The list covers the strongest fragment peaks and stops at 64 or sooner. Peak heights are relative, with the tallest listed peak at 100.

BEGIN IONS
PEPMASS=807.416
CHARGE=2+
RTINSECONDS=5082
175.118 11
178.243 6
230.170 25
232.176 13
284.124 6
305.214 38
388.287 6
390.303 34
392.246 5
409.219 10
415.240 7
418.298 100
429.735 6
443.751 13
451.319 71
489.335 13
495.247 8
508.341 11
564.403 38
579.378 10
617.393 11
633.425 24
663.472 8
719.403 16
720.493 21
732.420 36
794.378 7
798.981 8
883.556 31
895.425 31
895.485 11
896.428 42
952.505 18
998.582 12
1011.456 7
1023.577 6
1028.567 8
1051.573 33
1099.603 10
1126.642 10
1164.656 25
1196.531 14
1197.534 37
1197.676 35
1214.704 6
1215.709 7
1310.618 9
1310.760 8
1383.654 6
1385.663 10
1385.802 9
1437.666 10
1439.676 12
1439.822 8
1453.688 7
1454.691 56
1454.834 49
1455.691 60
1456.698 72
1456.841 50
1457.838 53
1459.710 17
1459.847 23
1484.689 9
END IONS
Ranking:
#1 [TMTpro]-IWDTAGQESFR | 0.99
PTMs: a TMTpro tag on the N-terminus; Calculated mass: 1612.8170 Da; Neutral mass: 1612.817 Da; Termini: one end was not made by the enzyme; Order not shown by the fragments: W2-D3, A5-E8, S9-F10
Assignments: 418.30 -> b1 | 305.21 -> whole tag | 390.30 -> a1 | 895.43 -> y8 | 719.40 -> b3 | 1196.53 -> y10 | 175.12 -> y1 | 409.22 -> y3 | 794.38 -> y7

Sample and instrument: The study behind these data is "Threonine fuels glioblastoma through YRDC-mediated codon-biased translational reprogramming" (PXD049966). Source species: Homo sapiens. The sample: strain: GSC456; material: glioblastoma stem cells; health: glioblastoma; fraction: 04. Proteins were digested with trypsin. Precursors were fragmented using HCD; instrument: Orbitrap Fusion Lumos.